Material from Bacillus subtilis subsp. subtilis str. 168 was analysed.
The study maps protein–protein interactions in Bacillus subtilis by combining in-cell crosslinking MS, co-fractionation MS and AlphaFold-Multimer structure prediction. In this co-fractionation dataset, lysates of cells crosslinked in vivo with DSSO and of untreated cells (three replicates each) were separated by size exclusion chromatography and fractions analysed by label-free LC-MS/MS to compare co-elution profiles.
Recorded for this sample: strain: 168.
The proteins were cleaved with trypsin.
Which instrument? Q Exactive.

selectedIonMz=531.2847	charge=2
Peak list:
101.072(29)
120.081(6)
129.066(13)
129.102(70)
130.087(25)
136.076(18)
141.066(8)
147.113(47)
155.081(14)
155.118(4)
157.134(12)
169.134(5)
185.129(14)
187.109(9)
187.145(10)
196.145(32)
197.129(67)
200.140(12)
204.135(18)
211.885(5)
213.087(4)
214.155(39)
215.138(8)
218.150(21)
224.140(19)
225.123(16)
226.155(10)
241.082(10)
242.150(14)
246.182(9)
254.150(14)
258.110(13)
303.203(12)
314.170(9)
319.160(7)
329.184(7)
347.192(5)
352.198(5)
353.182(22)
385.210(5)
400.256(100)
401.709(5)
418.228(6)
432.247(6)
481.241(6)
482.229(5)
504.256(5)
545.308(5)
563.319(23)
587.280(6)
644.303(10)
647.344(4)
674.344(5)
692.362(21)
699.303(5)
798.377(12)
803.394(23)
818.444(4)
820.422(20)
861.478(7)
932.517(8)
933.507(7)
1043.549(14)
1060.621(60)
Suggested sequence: QLQEYPGVK - 99%
Mass error: -0.4 ppm
Share of listed intensity explained: 58%
Protein match: Surfactin synthase subunit 3 (srfAC, Q08787)
Protein positions: 879-887
Fragment assignments: 101.07 a1 | 129.10 y1-H2O | 130.09 y1-NH3 | 136.08 imm Y | 147.11 y1 | 155.08 int(PG) | 214.16 a2 | 224.14 b2-H2O | 225.12 b2-NH3 | 242.15 b2 | 246.18 y2 | 254.15 int(PGV) | 258.11 int(QE) | 303.20 y3 | 352.20 b3-H2O | 353.18 b3-NH3 | 400.26 y4 | 401.71 y7-H2O++ | 481.24 b4-H2O | 482.23 b4-NH3 | 563.32 y5 | 644.30 b5-H2O | 692.36 y6 | 798.38 b7-H2O | 803.39 y7-NH3 | 820.42 y7 | 933.51 y8